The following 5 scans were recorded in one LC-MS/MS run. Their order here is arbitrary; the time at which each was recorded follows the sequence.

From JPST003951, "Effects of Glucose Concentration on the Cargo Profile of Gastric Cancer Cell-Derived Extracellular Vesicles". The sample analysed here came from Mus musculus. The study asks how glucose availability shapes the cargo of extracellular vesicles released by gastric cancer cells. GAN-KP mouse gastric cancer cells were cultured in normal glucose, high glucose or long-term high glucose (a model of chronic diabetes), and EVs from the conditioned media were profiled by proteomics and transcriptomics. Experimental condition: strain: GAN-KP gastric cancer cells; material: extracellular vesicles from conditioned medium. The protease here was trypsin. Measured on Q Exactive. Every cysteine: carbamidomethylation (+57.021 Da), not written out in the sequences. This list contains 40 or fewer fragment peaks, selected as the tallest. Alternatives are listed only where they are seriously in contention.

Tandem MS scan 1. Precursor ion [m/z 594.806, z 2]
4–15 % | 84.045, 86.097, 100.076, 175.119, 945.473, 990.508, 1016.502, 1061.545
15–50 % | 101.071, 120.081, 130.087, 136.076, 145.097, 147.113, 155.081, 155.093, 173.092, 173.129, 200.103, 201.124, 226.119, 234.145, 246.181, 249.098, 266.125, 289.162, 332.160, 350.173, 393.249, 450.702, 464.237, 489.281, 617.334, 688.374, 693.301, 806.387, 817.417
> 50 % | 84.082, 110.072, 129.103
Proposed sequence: ATAQEAQSLGGR
How sure: near certain, 99%
What each peak is:
84.045	imm E-H2O
86.097	imm L/I
101.071	imm Q
145.097	a2
155.081	b2-H2O
173.092	b2
175.119	y1
226.119	b3-H2O
289.162	y3
464.237	y9-H2O(2+)
489.281	y5
617.334	y6
688.374	y7
817.417	y8
945.473	y9
Recorded at 8.7 min

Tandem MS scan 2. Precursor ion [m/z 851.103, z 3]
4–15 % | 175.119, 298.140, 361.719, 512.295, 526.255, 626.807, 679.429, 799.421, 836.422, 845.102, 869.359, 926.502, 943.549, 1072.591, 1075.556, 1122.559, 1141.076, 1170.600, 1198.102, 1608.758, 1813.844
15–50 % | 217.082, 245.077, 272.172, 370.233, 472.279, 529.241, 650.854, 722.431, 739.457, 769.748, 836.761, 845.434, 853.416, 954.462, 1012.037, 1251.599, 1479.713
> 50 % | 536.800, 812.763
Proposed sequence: DEAGRPVQTPAEIDEGFPLTRPR
How sure: near certain, 99%
What each peak is:
175.119	y1
217.082	a2
245.077	b2
272.172	y2
298.140	internal-PAE
361.719	y6-NH3(2+)
370.233	y6(2+)
472.279	y8(2+)
512.295	y4-NH3
526.255	internal-PAEID
529.241	b5
536.800	y9(2+)
650.854	y11(2+)
722.431	y6-NH3
739.457	y6
769.748	y21(3+)
799.421	y14(2+)
812.763	y22(3+)
845.102	precursor-H2O(3+)
845.434	precursor-NH3(3+)
853.416	b8
943.549	y8
954.462	b9
1012.037	y18(2+)
1072.591	y9
1122.559	b11
1170.600	y10-NH3
1251.599	b12
1479.713	b14
1608.758	b15
Recorded at 38.4 min

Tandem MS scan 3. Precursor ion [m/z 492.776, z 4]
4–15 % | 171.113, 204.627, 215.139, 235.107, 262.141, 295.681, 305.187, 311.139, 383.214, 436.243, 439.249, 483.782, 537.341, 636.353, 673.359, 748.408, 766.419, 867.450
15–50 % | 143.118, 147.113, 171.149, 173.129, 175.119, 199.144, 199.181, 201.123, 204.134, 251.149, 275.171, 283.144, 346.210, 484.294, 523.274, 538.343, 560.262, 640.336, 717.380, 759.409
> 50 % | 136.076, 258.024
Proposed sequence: ARAHSIQIM[+15.9949]KVEEIAAGK
How sure: near certain, 99%
What each peak is:
147.113	y1
204.134	y2
262.141	b5(2+)
275.171	y3
346.210	y4
436.243	b4
523.274	b5
636.353	b6
717.380	y7
Recorded at 22.4 min

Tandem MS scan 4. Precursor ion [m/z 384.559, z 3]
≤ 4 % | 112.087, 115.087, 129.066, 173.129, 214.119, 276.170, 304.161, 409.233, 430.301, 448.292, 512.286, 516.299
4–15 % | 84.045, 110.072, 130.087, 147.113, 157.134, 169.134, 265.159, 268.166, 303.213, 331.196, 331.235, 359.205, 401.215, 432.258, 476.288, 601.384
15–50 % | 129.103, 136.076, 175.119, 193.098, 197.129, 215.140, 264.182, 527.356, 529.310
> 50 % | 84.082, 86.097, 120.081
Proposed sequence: KFSLFPERK
How sure: near certain, 99%
What each peak is:
84.045	imm E-H2O
84.082	imm K-NH3
86.097	imm L/I
112.087	imm R-NH3
120.081	imm F
129.103	y1-H2O
130.087	y1-NH3
147.113	y1
265.159	y4(2+)
276.170	b2
303.213	y2
432.258	y3
448.292	a4
476.288	b4
512.286	y8(2+)
529.310	y4
Recorded at 23.1 min

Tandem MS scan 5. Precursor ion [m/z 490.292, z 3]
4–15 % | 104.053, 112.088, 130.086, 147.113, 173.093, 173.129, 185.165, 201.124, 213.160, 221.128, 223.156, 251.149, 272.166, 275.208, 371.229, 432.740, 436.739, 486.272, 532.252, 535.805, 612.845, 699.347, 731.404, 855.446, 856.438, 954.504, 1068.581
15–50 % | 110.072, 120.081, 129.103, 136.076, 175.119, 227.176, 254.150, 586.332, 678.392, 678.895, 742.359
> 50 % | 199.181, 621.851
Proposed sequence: LLATVVIGQRQDR
How sure: near certain, 99%
What each peak is:
112.088	imm R-NH3
173.093	internal-AT
173.129	internal-TV-CO
175.119	y1
185.165	internal-VI-CO
199.181	a2
201.124	internal-TV
213.160	internal-VI
227.176	b2
371.229	internal-ATVV
436.739	y7(2+)
486.272	y8(2+)
535.805	y9(2+)
586.332	y10(2+)
612.845	y11-H2O(2+)
621.851	y11(2+)
678.392	y12(2+)
678.895	y12(2+) 13C
742.359	y6-NH3
855.446	y7-NH3
954.504	y8-NH3
Recorded at 28.3 min